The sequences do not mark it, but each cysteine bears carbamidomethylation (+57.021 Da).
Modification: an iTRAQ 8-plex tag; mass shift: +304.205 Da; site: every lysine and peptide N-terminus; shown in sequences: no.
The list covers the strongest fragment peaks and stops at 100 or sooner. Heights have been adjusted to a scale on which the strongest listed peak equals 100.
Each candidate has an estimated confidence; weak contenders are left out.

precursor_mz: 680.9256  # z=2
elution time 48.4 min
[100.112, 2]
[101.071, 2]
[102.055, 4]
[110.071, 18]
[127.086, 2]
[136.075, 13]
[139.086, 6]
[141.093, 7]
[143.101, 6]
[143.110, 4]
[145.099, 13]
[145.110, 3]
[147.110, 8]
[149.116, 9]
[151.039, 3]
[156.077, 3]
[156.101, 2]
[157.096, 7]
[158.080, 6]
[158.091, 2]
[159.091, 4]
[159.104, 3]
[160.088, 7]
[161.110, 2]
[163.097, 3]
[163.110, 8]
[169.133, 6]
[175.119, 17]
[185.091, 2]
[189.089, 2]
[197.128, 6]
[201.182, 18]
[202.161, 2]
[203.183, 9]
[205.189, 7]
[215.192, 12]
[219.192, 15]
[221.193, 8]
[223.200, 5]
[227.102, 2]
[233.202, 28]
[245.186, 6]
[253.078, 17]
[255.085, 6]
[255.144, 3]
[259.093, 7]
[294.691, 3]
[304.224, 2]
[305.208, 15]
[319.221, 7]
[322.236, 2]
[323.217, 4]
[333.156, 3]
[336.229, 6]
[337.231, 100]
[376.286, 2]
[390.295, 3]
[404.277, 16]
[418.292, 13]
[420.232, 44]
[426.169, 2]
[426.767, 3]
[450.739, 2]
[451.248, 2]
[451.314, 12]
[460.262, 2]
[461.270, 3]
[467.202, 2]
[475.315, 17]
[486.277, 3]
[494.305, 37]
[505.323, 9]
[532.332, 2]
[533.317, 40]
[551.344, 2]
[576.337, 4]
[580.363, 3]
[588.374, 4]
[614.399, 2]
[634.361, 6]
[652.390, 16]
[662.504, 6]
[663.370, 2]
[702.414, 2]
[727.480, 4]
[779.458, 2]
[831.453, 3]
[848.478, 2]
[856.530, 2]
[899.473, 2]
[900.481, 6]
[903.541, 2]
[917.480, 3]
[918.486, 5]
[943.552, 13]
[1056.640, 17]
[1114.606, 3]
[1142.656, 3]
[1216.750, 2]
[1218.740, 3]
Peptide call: ISEIGVVALR - good
Modifications: only the fixed ones | Elemental formula: C54[13C]7H109N16[15N]O17 | Theoretical neutral mass: 1359.8393 Da | Cleavages seen: 6 of 9 | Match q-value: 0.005 | Taxon: Penaeus vannamei | Precursor neutral mass: 1359.837 Da
Marked peaks: 102.055 -> immonium E; 158.091 -> y1-NH3; 175.119 -> y1; 390.295 -> a1; 418.292 -> b1; 505.323 -> b2; 614.399 -> y6; 634.361 -> b3; 727.480 -> y7; 856.530 -> y8; 903.541 -> b6; 943.552 -> y9

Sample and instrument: Sample source (organism): Penaeus vannamei. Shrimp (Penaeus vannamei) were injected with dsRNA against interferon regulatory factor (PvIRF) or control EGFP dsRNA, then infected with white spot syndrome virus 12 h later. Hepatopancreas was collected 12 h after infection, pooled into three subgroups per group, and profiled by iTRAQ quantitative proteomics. Sample conditions: material: hepatopancreas; treatment: white spot syndrome virus infection; time: 12 h post infection. Protease for the digest: trypsin. Note that the instrument was Q Exactive HF.